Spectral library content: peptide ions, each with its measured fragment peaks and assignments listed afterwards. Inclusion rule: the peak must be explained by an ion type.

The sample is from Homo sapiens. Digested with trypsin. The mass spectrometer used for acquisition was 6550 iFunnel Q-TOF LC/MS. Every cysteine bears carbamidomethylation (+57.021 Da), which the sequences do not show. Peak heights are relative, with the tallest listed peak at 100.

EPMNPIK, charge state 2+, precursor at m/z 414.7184
102.053:20.51 a1
147.111:61.72 y1
209.088:27.00 b2-H2O
227.103:15.52 b2
260.194:13.55 y2
340.129:70.46 b3-H2O
357.249:100.00 y3
405.711:38.94 parent-H2O++
454.172:51.90 b4-H2O
471.290:20.41 y4
602.329:9.69 y5
Assignment confidence: 99%

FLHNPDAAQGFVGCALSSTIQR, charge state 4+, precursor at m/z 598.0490
101.070:14.86 immonium Q
110.072:10.91 immonium H
120.079:28.15 immonium F
175.071:8.99 SS internal
271.137:10.80 AAQ internal
303.175:10.80 y2
304.162:6.92 GFV internal
380.208:6.81 b3-H2O
389.676:10.74 b7-NH3++
398.215:8.06 b3
416.260:16.76 y3
433.708:10.45 b8++
464.185:9.35 HNPD internal
497.736:11.16 b9++
512.259:9.05 b4
517.308:20.12 y4
526.248:16.31 b10++
587.319:7.26 y5-NH3
591.272:7.94 b11-NH3++
591.769:8.37 b11-NH3++ 13C
596.313:8.55 y11++
599.786:13.79 b11++
604.336:25.76 y5
649.317:16.97 b12++
669.844:8.92 y12++
673.360:8.57 y6-H2O
691.369:100.00 y6
724.342:6.82 b6
748.836:10.58 b14-H2O++
753.368:9.52 y14-H2O++
793.361:8.40 b15++
793.856:12.96 b15++ 13C
795.376:12.22 b7
804.451:14.29 y7
866.412:14.48 b8
875.488:7.73 y8
1051.486:8.04 b10
Assignment confidence: 99%

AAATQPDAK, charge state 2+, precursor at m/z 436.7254
115.086:100.00 a2
143.082:62.30 b2
147.112:9.27 y1
214.117:21.59 b3
218.149:20.69 y2
230.112:10.88 TQ internal
244.130:13.20 AAT internal
330.168:13.53 y6++
333.175:18.01 y3
365.687:28.66 y7++
427.721:30.57 parent-H2O++
428.217:16.37 parent-NH3++
430.228:25.12 y4
443.218:4.39 b5
558.291:25.44 y5
659.333:40.36 y6
730.370:77.25 y7
801.403:8.36 y8
Assignment confidence: 99%

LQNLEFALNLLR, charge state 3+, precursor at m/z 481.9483
120.080:38.28 immonium F
225.122:6.40 b2-NH3
228.133:20.21 NL internal
242.148:11.00 b2
288.201:33.25 y2
314.708:22.90 y5++
356.191:8.36 b3
390.197:9.68 LEF internal
401.283:21.59 y3
423.761:26.64 y7++
469.275:14.87 b4
498.298:9.45 y4-NH3
515.329:100.00 y4
598.317:14.64 b5
628.411:54.20 y5
745.380:12.95 b6
816.423:35.08 b7
Assignment confidence: 99%